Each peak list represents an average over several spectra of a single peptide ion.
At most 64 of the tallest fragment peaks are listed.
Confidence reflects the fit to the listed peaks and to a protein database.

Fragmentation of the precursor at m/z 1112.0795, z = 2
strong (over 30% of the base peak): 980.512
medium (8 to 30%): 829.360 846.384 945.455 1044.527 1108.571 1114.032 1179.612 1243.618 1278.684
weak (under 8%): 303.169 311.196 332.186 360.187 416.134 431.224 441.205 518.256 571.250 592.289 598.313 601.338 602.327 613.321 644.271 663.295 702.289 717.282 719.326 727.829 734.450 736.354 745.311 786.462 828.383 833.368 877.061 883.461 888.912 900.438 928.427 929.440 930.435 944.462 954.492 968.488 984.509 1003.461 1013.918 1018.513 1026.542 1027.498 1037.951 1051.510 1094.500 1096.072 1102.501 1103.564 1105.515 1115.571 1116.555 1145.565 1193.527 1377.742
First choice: ALFADDNVVVAQPPNAGIGAGAR (prob. 99%)
Chemical formula: C97H155N29O31; Calculated monoisotopic mass: 2222.1444 Da; Matched intensity: 68%; Order not shown by the fragments: A1-F3, A4-D5, D6-V8, P14-A16, G17-I18, G19-A20, G21-R23
Fragment matches: 303.169 y3; 332.186 b3; 416.134 internal ADDN; 431.224 y5; 518.256 b5; 601.338 y7; 828.383 b8-H2O; 829.360 b8-NH3; 846.384 b8; 883.461 y10; 928.427 b9-NH3; 929.440 b9-NH3 13C; 945.455 b9; 980.512 y11; 1027.498 b10-NH3; 1044.527 b10; 1103.564 parent-NH3^2; 1108.571 y12; 1115.571 b11; 1179.612 y13; 1243.618 b12; 1278.684 y14; 1377.742 y15

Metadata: Sample from Zea mays. Note that fragmentation was by CID.